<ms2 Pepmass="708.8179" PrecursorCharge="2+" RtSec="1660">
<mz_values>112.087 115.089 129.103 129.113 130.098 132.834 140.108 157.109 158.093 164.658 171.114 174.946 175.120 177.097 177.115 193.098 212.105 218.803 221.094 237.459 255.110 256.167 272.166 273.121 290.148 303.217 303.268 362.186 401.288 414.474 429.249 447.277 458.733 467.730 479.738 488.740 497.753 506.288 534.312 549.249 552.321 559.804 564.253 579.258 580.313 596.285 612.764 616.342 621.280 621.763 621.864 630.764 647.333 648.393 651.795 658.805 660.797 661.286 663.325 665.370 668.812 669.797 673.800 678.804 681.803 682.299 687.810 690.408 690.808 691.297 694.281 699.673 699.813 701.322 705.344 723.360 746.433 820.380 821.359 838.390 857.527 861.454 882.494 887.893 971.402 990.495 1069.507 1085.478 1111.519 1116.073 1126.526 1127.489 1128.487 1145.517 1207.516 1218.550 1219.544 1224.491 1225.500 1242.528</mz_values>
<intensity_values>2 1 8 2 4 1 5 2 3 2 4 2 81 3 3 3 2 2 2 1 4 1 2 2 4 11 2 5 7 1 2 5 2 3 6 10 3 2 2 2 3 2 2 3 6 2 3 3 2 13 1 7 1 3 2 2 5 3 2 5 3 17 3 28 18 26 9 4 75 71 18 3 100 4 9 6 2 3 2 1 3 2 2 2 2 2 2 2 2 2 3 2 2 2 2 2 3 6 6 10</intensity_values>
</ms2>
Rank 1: GYSDRDGYGRDR (firm)
Modified residues: none
Calculated monoisotopic mass: 1415.6178 Da
Precursor error: +2.4 ppm
Matched intensity: 41%
Cleavages seen: 7 of 11
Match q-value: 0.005
Protein: RNA-binding motif protein, X chromosome (RBMX, P38159)
Protein's organism: Homo sapiens
Measured neutral mass: 1415.621 Da
Residues the ladder does not order: G1-Y2, S3-D4, G7-G9
Fragment ions: y1 (175.12), y2 (290.15), y6 (723.36), y6++ (362.19), y7 (838.39), y8++ (497.75), b2 (221.09), b5 (579.26), b6 (694.28), b9 (971.40), b10 (1127.49), b10++ (564.25), b11 (1242.53), b11++ (621.76), y1-H2O (157.11), y1-NH3 (158.09), y2-NH3 (273.12), y6-H2O (705.34), y7-H2O (820.38), y7-NH3 (821.36), y8-H2O++ (488.74), b11-H2O (1224.49), b11-NH3 (1225.50), b11-H2O++ (612.76), a2 (193.10), precursor-H2O++ (699.81), imm(R-NH3) (112.09)

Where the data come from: Taxonomy: Homo sapiens. Sample details: strain: U2OS; material: cells (histone gel bands from total extract). Peptides were generated by digestion with trypsin. Acquired on Q Exactive HF with HCD.